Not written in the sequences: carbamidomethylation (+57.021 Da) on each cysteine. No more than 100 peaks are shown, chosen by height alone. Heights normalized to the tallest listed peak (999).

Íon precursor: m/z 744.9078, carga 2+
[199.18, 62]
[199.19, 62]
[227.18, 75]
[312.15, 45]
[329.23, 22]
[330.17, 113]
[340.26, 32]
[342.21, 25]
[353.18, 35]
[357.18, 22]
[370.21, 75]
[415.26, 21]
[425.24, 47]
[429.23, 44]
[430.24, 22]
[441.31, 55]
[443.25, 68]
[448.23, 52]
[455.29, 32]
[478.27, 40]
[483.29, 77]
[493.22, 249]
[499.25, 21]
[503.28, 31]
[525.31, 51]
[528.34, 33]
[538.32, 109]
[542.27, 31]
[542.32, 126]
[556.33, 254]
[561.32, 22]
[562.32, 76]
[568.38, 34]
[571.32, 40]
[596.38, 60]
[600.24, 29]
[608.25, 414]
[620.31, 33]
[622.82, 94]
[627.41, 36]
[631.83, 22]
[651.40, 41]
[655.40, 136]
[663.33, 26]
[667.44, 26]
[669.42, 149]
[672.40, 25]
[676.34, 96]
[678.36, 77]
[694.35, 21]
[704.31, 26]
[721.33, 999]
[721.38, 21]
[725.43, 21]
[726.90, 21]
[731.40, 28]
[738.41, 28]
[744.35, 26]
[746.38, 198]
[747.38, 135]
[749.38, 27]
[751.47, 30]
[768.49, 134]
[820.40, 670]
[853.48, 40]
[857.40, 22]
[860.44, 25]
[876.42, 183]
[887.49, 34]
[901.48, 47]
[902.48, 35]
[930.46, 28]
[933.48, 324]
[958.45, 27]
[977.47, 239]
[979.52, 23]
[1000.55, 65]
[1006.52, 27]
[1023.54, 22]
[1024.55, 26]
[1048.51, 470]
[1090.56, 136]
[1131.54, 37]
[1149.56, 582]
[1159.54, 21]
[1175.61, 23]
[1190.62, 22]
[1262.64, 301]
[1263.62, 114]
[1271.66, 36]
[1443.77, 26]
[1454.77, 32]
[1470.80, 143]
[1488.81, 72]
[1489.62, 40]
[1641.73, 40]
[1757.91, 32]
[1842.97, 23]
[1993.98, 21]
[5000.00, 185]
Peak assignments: 493.22: y4+ | 608.25: y5+ +D | 721.33: y6+ +L | 820.40: y7+ +V | 933.48: y8+ +L | 1048.51: y9+ +D | 1149.56: y10+ +T | 1262.64: y11+ +L | 631.83: y11++ | 227.18: b2+ +LL | 340.26: b3+ +L | 441.31: b4+ +T | 556.33: b5+ +D | 669.42: b6+ +L | 768.49: b7+ +V | 704.31: y6-NH3+ | 1131.54: y10-H2O+ | 622.82: y11-H2O++ | 538.32: b5-H2O+ | 651.40: b6-H2O+ | 199.18: a2+ | 528.34: a5+ | 1488.81: precursor+ | 312.15: internal LTD-H2O | 330.17: internal LTD | 429.23: internal TDLV | 443.25: internal LLTD | 430.24: internal TDLV 13C
Possible sequences:
1. LLLTDLVLDCSAR (99%)
Molecular formula: C64H113N17O21S
Monoisotopic mass: 1487.8018 Da
Precursor mass error: -0.5 ppm
Matched intensity: 59%
Bond coverage: 8 of 12
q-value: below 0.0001
Protein match: Carboxylesterase type B domain-containing protein (BJG266_LOCUS22542, A0A815XBF8)
Position in protein: 976-988
Measured neutral mass: 1487.801 Da

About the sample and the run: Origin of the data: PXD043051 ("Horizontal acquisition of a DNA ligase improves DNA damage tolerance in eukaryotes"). Derived from Adineta vaga. Sample conditions: material: whole animal soluble protein extract. Enzyme: trypsin. The measurements were made on timsTOF Pro.